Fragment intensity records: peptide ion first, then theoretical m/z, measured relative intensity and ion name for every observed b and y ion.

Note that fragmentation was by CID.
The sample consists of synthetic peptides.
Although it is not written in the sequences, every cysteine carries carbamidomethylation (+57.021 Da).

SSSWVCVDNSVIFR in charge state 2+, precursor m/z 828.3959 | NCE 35
m/z 322.187 (I=17) = y2
m/z 435.271 (I=24) = y3
m/z 448.183 (I=4) = b4
m/z 475.259 (I=1) = y8 2+
m/z 534.340 (I=8) = y4
m/z 547.251 (I=16) = b5
m/z 555.274 (I=1) = y9 2+
m/z 604.808 (I=3) = y10 2+
m/z 621.372 (I=11) = y5
m/z 697.848 (I=10) = y11 2+
m/z 707.282 (I=4) = b6
m/z 735.415 (I=12) = y6
m/z 741.364 (I=9) = y12 2+
m/z 806.350 (I=14) = b7
m/z 850.442 (I=41) = y7
m/z 921.377 (I=5) = b8
m/z 949.510 (I=21) = y8
m/z 1035.420 (I=4) = b9
m/z 1109.541 (I=100) = y9
m/z 1122.452 (I=4) = b10
m/z 1208.609 (I=29) = y10
m/z 1221.521 (I=8) = b11
m/z 1334.604 (I=12) = b12
m/z 1394.688 (I=1) = y11
m/z 1481.673 (I=6) = b13
m/z 1481.721 (I=6) = y12

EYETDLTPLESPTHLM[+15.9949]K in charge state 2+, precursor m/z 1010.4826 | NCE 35
m/z 293.113 (I=1) = b2
m/z 294.148 (I=1) = y2
m/z 407.232 (I=1) = y3
m/z 422.156 (I=1) = b3
m/z 523.203 (I=1) = b4
m/z 536.279 (I=1) = y9 2+
m/z 544.291 (I=2) = y4
m/z 584.805 (I=4) = y10 2+
m/z 635.329 (I=1) = y11 2+
m/z 638.230 (I=3) = b5
m/z 645.339 (I=1) = y5
m/z 691.871 (I=5) = y12 2+
m/z 742.392 (I=9) = y6
m/z 749.385 (I=1) = y13 2+
m/z 751.314 (I=5) = b6
m/z 799.908 (I=3) = y14 2+
m/z 807.370 (I=2) = b14 2+
m/z 829.424 (I=21) = y7
m/z 852.362 (I=12) = b7
m/z 864.430 (I=3) = y15 2+
m/z 937.430 (I=2) = b16 2+
m/z 945.961 (I=2) = y16 2+
m/z 949.415 (I=1) = b8
m/z 958.466 (I=7) = y8
m/z 1062.499 (I=1) = b9
m/z 1071.550 (I=2) = y9
m/z 1168.603 (I=100) = y10
m/z 1191.542 (I=4) = b10
m/z 1269.651 (I=27) = y11
m/z 1278.574 (I=2) = b11
m/z 1375.626 (I=1) = b12
m/z 1382.735 (I=9) = y12
m/z 1476.674 (I=1) = b13
m/z 1497.762 (I=3) = y13
m/z 1598.809 (I=1) = y14
m/z 1613.733 (I=1) = b14
m/z 1726.817 (I=2) = b15
m/z 1727.852 (I=3) = y15
m/z 1873.852 (I=1) = b16

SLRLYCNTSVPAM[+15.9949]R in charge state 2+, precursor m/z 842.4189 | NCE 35
m/z 322.154 (I=2) = y2
m/z 357.224 (I=9) = b3
m/z 389.200 (I=2) = y7 2+
m/z 393.191 (I=1) = y3
m/z 446.221 (I=1) = y8 2+
m/z 454.226 (I=1) = b7 2+
m/z 470.309 (I=5) = b4
m/z 490.244 (I=33) = y4
m/z 526.237 (I=2) = y9 2+
m/z 548.266 (I=1) = b9 2+
m/z 589.313 (I=6) = y5
m/z 607.768 (I=2) = y10 2+
m/z 633.372 (I=5) = b5
m/z 646.327 (I=1) = b11 2+
m/z 664.310 (I=1) = y11 2+
m/z 676.345 (I=11) = y6
m/z 681.845 (I=3) = b12 2+
m/z 755.363 (I=1) = b13 2+
m/z 777.392 (I=13) = y7
m/z 793.403 (I=20) = b6
m/z 891.435 (I=6) = y8
m/z 907.445 (I=6) = b7
m/z 1008.493 (I=5) = b8
m/z 1051.466 (I=11) = y9
m/z 1095.525 (I=10) = b9
m/z 1194.594 (I=100) = b10
m/z 1214.529 (I=8) = y10
m/z 1291.646 (I=1) = b11
m/z 1327.613 (I=11) = y11
m/z 1362.683 (I=7) = b12
m/z 1483.714 (I=1) = y12
m/z 1509.719 (I=26) = b13

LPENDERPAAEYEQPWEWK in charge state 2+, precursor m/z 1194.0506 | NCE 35
m/z 333.192 (I=2) = y2
m/z 454.230 (I=2) = b4
m/z 462.235 (I=6) = y3
m/z 547.267 (I=1) = b10 2+
m/z 569.257 (I=22) = b5
m/z 648.314 (I=6) = y4
m/z 683.309 (I=1) = y10 2+
m/z 693.320 (I=2) = b12 2+
m/z 698.299 (I=5) = b6
m/z 745.367 (I=72) = y5
m/z 767.354 (I=1) = y12 2+
m/z 821.871 (I=4) = b14 2+
m/z 845.405 (I=7) = y13 2+
m/z 854.400 (I=21) = b7
m/z 873.425 (I=9) = y6
m/z 909.926 (I=39) = y14 2+
m/z 951.453 (I=3) = b8
m/z 963.437 (I=10) = b16 2+
m/z 967.439 (I=4) = y15 2+
m/z 1002.468 (I=10) = y7
m/z 1022.490 (I=8) = b9
m/z 1024.461 (I=71) = y16 2+
m/z 1027.958 (I=31) = b17 2+
m/z 1088.982 (I=45) = y17 2+
m/z 1093.527 (I=15) = b10
m/z 1120.998 (I=28) = b18 2+
m/z 1137.509 (I=32) = y18 2+
m/z 1165.531 (I=23) = y8
m/z 1222.570 (I=31) = b11
m/z 1294.574 (I=5) = y9
m/z 1365.611 (I=7) = y10
m/z 1385.633 (I=12) = b12
m/z 1436.648 (I=3) = y11
m/z 1514.676 (I=50) = b13
m/z 1533.701 (I=27) = y12
m/z 1642.734 (I=100) = b14
m/z 1689.802 (I=12) = y13
m/z 1739.787 (I=4) = b15
m/z 1818.845 (I=34) = y14
m/z 1925.866 (I=14) = b16
m/z 1933.871 (I=1) = y15

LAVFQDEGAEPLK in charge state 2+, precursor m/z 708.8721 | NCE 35
m/z 260.197 (I=18) = y2
m/z 284.197 (I=19) = b3
m/z 357.250 (I=66) = y3
m/z 372.200 (I=13) = y7 2+
m/z 431.265 (I=21) = b4
m/z 486.292 (I=42) = y4
m/z 557.329 (I=38) = y5
m/z 559.324 (I=45) = b5
m/z 567.277 (I=64) = y10 2+
m/z 614.351 (I=83) = y6
m/z 616.812 (I=100) = y11 2+
m/z 652.330 (I=72) = y12 2+
m/z 674.351 (I=81) = b6
m/z 743.393 (I=53) = y7
m/z 803.393 (I=46) = b7
m/z 858.420 (I=90) = y8
m/z 860.415 (I=33) = b8
m/z 931.452 (I=30) = b9
m/z 986.479 (I=62) = y9
m/z 1060.495 (I=66) = b10
m/z 1133.547 (I=77) = y10
m/z 1157.547 (I=23) = b11
m/z 1232.616 (I=18) = y11
m/z 1270.631 (I=56) = b12
m/z 1303.653 (I=4) = y12

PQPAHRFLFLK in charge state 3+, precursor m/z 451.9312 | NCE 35
m/z 147.113 (I=1) = y1
m/z 204.136 (I=1) = y3 2+
m/z 226.119 (I=9) = b2
m/z 260.197 (I=1) = y2
m/z 266.137 (I=1) = b5 2+
m/z 323.171 (I=1) = b3
m/z 334.213 (I=1) = y5 2+
m/z 344.188 (I=1) = b6 2+
m/z 394.208 (I=1) = b4
m/z 407.265 (I=1) = y3
m/z 412.263 (I=1) = y6 2+
m/z 417.722 (I=1) = b7 2+
m/z 474.264 (I=1) = b8 2+
m/z 480.793 (I=1) = y7 2+
m/z 516.311 (I=1) = y8 2+
m/z 520.349 (I=1) = y4
m/z 531.267 (I=1) = b5
m/z 547.798 (I=2) = b9 2+
m/z 564.837 (I=100) = y9 2+
m/z 604.340 (I=5) = b10 2+
m/z 628.867 (I=3) = y10 2+
m/z 667.418 (I=1) = y5
m/z 687.369 (I=1) = b6
m/z 823.519 (I=1) = y6
m/z 834.437 (I=1) = b7
m/z 947.521 (I=1) = b8
m/z 960.578 (I=1) = y7
m/z 1031.615 (I=1) = y8
m/z 1094.589 (I=1) = b9

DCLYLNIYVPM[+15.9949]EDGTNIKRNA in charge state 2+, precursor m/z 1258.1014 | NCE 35
m/z 360.199 (I=2) = y3
m/z 389.149 (I=6) = b3
m/z 488.294 (I=6) = y4
m/z 552.212 (I=10) = b4
m/z 559.283 (I=1) = y10 2+
m/z 601.378 (I=3) = y5
m/z 665.296 (I=11) = b5
m/z 681.328 (I=2) = y12 2+
m/z 715.421 (I=5) = y6
m/z 779.339 (I=13) = b6
m/z 812.393 (I=4) = y14 2+
m/z 816.469 (I=4) = y7
m/z 873.490 (I=100) = y8
m/z 892.423 (I=32) = b7
m/z 988.517 (I=16) = y9
m/z 1055.487 (I=17) = b8
m/z 1078.506 (I=1) = b18 2+
m/z 1117.560 (I=6) = y10
m/z 1120.573 (I=14) = y19 2+
m/z 1154.555 (I=36) = b9
m/z 1156.556 (I=24) = b19 2+
m/z 1251.608 (I=1) = b10
m/z 1264.595 (I=1) = y11